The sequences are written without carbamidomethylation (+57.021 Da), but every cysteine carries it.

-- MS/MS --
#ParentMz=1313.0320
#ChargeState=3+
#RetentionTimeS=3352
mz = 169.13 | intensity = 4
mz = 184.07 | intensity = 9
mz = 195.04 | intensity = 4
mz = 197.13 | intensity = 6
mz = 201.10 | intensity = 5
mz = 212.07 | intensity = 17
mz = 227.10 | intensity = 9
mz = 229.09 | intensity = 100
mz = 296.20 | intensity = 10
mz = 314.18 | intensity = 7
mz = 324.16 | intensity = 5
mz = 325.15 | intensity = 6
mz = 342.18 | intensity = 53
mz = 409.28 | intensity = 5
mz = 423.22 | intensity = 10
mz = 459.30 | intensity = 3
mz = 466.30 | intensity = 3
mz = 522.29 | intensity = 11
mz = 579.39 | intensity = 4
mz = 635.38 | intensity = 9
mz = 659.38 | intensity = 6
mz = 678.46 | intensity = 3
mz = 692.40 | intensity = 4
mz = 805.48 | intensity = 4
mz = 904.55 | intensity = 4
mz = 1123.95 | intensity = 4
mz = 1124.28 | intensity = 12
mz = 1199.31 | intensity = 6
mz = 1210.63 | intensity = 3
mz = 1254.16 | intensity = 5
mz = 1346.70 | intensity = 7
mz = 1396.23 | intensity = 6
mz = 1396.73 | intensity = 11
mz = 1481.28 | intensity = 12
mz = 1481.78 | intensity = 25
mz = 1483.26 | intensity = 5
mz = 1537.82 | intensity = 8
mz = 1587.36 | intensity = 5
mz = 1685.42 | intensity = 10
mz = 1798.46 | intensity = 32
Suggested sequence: NNIPEPVVIGIVWSSVMSTVEWNKKEELVAEQAIK
Assignment confidence: 0.90
Other contenders: nothing close
Formula: C178H286N44O54S
Calculated monoisotopic mass: 3936.0707 Da
Error: +0.9 ppm
Explained intensity: 86%
Bonds covered: 10 of 34
From protein: eIF5-mimic protein 2 (BZW1, Q7L1Q6)
Position in protein: 285-319
Organism: Homo sapiens
Labelled peaks:
mz,ion
459.30,y4
659.38,y6
1346.70,y23^2
1396.23,y24^2
1481.28,y26^2
1537.82,y27^2
1587.36,y28^2
1685.42,y30^2
1798.46,y32^2
1199.31,y32^3
229.09,b2
342.18,b3
212.07,b2-NH3
325.15,b3-NH3
201.10,a2
314.18,a3
169.13,int. PV-CO
197.13,int. PV
227.10,int. PE
296.20,int. PVV
409.28,int. PVVI
423.22,int. PEPV
466.30,int. PVVIG
522.29,int. PEPVV
579.39,int. PVVIGI
635.38,int. PEPVVI
1396.73,y24^2+i
1481.78,y26^2+i

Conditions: The sample was prepared from Homo sapiens. Peptides were produced with trypsin as the protease. Fragmentation technique: HCD.